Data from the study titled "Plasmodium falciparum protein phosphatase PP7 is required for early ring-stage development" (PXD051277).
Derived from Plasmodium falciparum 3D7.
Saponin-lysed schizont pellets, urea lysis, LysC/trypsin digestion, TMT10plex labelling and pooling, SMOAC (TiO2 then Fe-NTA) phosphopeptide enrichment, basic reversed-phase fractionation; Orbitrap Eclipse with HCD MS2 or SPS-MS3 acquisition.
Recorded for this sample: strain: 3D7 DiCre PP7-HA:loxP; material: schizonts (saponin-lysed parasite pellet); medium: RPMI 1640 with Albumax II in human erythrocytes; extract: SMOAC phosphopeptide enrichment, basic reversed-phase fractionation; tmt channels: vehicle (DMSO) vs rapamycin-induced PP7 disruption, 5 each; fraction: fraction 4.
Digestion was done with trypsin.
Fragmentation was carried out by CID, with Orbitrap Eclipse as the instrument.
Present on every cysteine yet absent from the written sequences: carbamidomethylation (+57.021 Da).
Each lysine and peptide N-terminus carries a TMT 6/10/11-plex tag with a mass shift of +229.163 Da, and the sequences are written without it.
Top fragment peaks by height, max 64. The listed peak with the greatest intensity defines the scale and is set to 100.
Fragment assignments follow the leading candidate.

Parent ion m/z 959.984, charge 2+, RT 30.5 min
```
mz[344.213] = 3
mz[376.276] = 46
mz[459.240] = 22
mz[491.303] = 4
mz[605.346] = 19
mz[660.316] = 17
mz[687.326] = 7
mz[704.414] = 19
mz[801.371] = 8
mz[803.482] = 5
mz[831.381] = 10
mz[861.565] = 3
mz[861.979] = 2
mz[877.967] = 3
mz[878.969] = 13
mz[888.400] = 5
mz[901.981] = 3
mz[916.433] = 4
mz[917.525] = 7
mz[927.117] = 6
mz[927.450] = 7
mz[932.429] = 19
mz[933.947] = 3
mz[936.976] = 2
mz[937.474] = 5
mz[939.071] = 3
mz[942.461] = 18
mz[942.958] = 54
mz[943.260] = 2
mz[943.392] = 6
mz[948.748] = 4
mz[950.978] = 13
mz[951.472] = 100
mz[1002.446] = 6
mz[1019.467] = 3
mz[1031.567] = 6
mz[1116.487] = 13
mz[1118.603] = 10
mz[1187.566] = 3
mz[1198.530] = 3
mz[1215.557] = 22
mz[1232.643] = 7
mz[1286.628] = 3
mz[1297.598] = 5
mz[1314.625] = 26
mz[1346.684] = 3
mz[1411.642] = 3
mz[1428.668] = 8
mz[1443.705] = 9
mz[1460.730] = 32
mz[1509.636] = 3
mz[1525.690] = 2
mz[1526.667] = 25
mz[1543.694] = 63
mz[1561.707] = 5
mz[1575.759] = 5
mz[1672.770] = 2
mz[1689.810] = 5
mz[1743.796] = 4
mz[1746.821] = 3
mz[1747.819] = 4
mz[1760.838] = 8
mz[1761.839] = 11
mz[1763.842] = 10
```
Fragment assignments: y1 +K = 376.276; y2 +D = 491.303; y3 +N = 605.346; y4 +V = 704.414; y5 +V = 803.482; y6 +N = 917.525; y7 +N = 1031.567; y8 +S = 1118.603; y9 +N = 1232.643; y10 +N = 1346.684; y11 +N = 1460.730; y12 +D = 1575.759; b1 +N = 344.213; b2 +D = 459.240; b4 +NN = 687.326; b5 +N = 801.371; b6 +S = 888.400; b7 +N = 1002.446; b8 +N = 1116.487; b9 +V = 1215.557; b10 +V = 1314.625; b11 +N = 1428.668; b12 +D = 1543.694; y11-NH3 = 1443.705; b9-NH3 = 1198.530; b10-NH3 = 1297.598; b11-NH3 = 1411.642; b12-H2O = 1525.690; b12-NH3 = 1526.667; a9 = 1187.566; a10 = 1286.628; precursor-H2O²⁺ = 950.978; precursor-NH3²⁺ = 951.472
Proposed peptide: NDNNNSNNVVNDK
Probability correct: 99%
Other possibilities: n/a
Monoisotopic mass: 1917.9546 Da; Explained intensity: 68%; Backbone bonds with an ion: 12 of 12; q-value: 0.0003; Source protein: Ubiquitin carboxyl-terminal hydrolase, putative (PF3D7_0726500, Q8IBJ1); Residues: 2653-2665; Species: Plasmodium falciparum; Residues the ladder does not order: none